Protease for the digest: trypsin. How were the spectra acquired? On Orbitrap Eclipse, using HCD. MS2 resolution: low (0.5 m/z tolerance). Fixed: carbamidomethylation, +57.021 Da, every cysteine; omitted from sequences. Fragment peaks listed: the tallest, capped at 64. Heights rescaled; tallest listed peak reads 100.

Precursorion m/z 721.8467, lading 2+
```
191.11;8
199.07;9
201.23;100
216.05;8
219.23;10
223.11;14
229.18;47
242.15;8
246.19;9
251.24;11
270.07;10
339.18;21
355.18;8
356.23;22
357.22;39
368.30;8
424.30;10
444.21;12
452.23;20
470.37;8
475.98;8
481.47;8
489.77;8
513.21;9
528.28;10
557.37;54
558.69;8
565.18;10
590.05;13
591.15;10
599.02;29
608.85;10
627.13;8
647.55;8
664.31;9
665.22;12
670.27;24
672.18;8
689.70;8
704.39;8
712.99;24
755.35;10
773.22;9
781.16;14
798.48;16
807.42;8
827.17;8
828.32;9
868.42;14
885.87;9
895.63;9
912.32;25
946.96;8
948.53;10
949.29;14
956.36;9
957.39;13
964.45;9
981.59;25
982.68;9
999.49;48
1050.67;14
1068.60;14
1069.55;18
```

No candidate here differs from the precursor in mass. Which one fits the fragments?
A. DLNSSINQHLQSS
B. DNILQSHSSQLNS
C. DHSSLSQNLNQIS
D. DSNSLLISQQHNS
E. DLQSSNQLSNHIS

(E)
The b and y ion matches total 2 for A, 3 for B, 5 for C, 2 for D and 13 for E.

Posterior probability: 99%
Annotation: y2 at 219.23; y3 at 356.23; y4 at 470.37; y5 at 557.37; y6 at 670.27; y7 at 798.48; y9 at 999.49; b2 at 229.18; b3 at 357.22; b4 at 444.21; y4-H2O at 452.23; b3-H2O at 339.18; b5-H2O at 513.21; b7-H2O at 755.35; b8-H2O at 868.42; a2 at 201.23; b10-H2O or y10-NH3 at 1069.55; precursor-H2O++ at 712.99